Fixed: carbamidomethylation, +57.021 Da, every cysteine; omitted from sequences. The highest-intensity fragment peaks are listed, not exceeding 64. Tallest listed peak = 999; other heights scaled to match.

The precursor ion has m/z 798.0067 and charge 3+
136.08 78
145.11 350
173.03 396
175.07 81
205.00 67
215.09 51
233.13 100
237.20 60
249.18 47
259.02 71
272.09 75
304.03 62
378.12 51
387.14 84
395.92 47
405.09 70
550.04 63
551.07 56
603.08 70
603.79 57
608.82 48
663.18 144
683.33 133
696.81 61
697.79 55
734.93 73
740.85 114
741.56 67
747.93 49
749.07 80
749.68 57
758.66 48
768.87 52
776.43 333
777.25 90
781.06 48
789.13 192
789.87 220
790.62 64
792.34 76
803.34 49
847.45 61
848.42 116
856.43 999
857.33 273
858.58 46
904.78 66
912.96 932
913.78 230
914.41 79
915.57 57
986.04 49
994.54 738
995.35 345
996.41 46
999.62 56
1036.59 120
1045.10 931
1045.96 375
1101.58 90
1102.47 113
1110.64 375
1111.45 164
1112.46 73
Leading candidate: TAMTYICGECHHENEMRPR (confidence 99%)
Modified residues: only the fixed ones
Theoretical neutral mass: 2390.9977 Da
Mass error: +0.2 ppm
Intensity explained: 60%
Bond coverage: 10 of 18
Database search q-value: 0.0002
Source protein: DNA-directed RNA polymerases I, II, and III subunit RPABC4 (Polr2K, Q6IGE3)
Taxon: Drosophila melanogaster
Observed mass: 2390.998 Da
Residues the ladder does not order: T1-A2, C10-R17
Fragment assignments: 136.08 immonium Y; 145.11 a2; 173.03 b2; 175.07 y1; 272.09 y2; 304.03 b3; 387.14 b4-H2O; 405.09 b4; 663.18 b11++ or b6-H2O; 683.33 y10++; 740.85 y17+++; 747.93 y11++; 776.43 y12++; 856.43 y13++; 912.96 y14++; 914.41 y7-NH3; 915.57 y7-NH3 M+1; 994.54 y15++; 1045.10 y16++; 1101.58 y17-H2O++; 1110.64 y17++

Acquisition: Species listed for the study: Drosophila melanogaster and Homo sapiens. Protein cleavage by trypsin. Instrument = Orbitrap Fusion. The fragment scans are low resolution (about ±0.5 m/z).